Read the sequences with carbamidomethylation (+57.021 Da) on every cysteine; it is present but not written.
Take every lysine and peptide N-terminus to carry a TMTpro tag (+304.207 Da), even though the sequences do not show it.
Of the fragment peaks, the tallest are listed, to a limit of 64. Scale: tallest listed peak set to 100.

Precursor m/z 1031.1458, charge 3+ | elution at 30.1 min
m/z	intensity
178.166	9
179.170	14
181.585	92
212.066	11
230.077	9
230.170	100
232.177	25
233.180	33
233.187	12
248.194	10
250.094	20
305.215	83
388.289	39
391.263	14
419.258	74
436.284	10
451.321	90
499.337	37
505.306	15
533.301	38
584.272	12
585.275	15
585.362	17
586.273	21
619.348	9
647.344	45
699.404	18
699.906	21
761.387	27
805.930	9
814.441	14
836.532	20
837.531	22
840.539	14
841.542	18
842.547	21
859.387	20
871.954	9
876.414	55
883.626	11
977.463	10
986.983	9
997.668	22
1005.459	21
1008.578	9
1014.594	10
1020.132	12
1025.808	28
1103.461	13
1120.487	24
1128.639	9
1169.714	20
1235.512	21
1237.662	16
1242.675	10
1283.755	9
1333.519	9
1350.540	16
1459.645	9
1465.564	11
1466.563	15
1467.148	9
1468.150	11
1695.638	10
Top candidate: NNNNDEDDDDNDNNGDNKK (0.99)
Monoisotopic mass: 3090.4180 Da; Explained intensity: 53%; Bonds covered: 16 of 18; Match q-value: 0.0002; Protein match: NOT family protein, putative (PF3D7_1417200, Q8ILS4); Protein positions: 403-421; Species: Plasmodium falciparum
Peak labels:
178.166	9	?
179.170	14	?
181.585	92	?
212.066	11	?
230.077	9	internal-ND
230.170	100	?
232.177	25	?
233.180	33	?
233.187	12	?
248.194	10	?
250.094	20	?
305.215	83	whole tag
388.289	39	?
391.263	14	a1
419.258	74	b1
436.284	10	?
451.321	90	y1
499.337	37	y3²⁺
505.306	15	a2
533.301	38	b2
584.272	12	?
585.275	15	?
585.362	17	y5²⁺
586.273	21	?
619.348	9	a3
647.344	45	b3
699.404	18	y7²⁺
699.906	21	y7²⁺ M+1
761.387	27	b4
805.930	9	?
814.441	14	?
836.532	20	?
837.531	22	?
840.539	14	?
841.542	18	?
842.547	21	?
859.387	20	b5-NH3
871.954	9	?
876.414	55	b5
883.626	11	y2
977.463	10	a6
986.983	9	?
997.668	22	y3
1005.459	21	b6
1008.578	9	?
1014.594	10	?
1020.132	12	?
1025.808	28	?
1103.461	13	b7-NH3
1120.487	24	b7
1128.639	9	?
1169.714	20	y5
1235.512	21	b8
1237.662	16	?
1242.675	10	?
1283.755	9	y6
1333.519	9	b9-NH3
1350.540	16	b9
1459.645	9	?
1465.564	11	b10
1466.563	15	b10 M+1
1467.148	9	?
1468.150	11	?
1695.638	10	?

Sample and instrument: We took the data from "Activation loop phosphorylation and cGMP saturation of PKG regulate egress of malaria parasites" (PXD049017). The sample analysed here came from Plasmodium falciparum 3D7. Saponin-lysed schizonts, urea extraction, LysC/trypsin digestion, TMTpro 18-plex labelling, SMOAC (TiO2 and Fe-NTA) phosphopeptide enrichment, high-pH reversed-phase fractionation; nanoLC on 50 cm EASY-Spray column, Orbitrap DDA with HCD MS2 and SPS MS3. Recorded for this sample: strain: 3D7; material: schizonts; treatment: compound 2 for 2 h then washout for 15 min; extract: phosphopeptides (SMOAC TiO2 and Fe-NTA), high pH reversed-phase fraction; tmt mix: PKG-GFP control, pkg T695A and pkg T695E lines (rapamycin treated), 3 biological x 2 technical replicates; fraction: 4. Proteins were subjected to digestion with trypsin. Instrument and fragmentation method: Orbitrap Eclipse, HCD.